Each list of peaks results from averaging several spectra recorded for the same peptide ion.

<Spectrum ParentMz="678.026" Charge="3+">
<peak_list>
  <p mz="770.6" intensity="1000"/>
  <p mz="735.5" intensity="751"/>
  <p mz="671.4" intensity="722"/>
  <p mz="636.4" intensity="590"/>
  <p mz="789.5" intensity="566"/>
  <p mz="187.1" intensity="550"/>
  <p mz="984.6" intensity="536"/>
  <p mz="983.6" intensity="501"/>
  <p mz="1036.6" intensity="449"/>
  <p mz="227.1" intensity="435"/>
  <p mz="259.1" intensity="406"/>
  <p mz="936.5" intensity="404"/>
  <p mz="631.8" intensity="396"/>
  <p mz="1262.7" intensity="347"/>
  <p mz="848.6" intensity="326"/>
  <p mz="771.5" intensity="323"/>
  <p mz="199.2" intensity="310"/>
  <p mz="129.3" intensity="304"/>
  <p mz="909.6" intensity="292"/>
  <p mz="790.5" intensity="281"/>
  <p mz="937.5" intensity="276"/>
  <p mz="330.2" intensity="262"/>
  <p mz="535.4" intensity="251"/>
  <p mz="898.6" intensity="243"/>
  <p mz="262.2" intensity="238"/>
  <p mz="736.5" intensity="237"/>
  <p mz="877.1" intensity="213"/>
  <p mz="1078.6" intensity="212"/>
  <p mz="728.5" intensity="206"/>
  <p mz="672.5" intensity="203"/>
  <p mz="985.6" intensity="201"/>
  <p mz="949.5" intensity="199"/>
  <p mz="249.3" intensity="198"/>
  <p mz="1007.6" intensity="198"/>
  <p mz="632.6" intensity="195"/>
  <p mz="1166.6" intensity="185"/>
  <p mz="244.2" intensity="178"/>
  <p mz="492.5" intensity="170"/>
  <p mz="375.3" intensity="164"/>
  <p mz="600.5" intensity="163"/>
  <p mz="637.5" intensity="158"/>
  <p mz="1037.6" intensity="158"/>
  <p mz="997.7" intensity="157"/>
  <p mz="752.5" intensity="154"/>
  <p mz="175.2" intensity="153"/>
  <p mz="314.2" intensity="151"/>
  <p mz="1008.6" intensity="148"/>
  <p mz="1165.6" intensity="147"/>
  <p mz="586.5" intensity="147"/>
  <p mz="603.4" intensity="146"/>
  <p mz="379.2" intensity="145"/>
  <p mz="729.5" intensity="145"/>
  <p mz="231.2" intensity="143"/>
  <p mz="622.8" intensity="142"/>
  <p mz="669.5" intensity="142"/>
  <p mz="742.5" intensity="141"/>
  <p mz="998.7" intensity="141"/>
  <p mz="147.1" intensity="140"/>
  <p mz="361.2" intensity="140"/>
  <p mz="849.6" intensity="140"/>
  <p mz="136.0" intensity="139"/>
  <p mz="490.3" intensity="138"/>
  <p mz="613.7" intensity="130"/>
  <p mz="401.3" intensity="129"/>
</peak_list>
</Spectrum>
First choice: KDSVIGAVPESTLVTC(cam)IDK [very high]
Elemental formula: C87H150N22O31S
Order not shown by the fragments: K1-D2, S3-G6
Annotation: 147.1 [y1]; 262.2 [y2]; 375.3 [y3]; 535.4 [y4]; 636.4 [y5]; 735.5 [y6]; 848.6 [y7]; 949.5 [y8]; 1036.6 [y9]; 1165.6 [y10]; 1262.7 [y11]; 631.8 [y11++]; 244.2 [b2]; 600.5 [b6]; 671.4 [b7]; 770.6 [b8]; 129.3 [y1-H2O]; 314.2 [b3-NH3]; 752.5 [b8-H2O]; 877.1 [b17-H2O++]; 742.5 [a8]; 637.5 [y5 M+1]; 672.5 [b7 M+1]; 736.5 [y6 M+1]; 771.5 [b8 M+1]; 849.6 [y7 M+1]; 1037.6 [y9 M+1]

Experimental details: Taxon: Zea mays. Fragmentation technique: HCD. Fragment masses are of low resolution, good to about 0.5 m/z.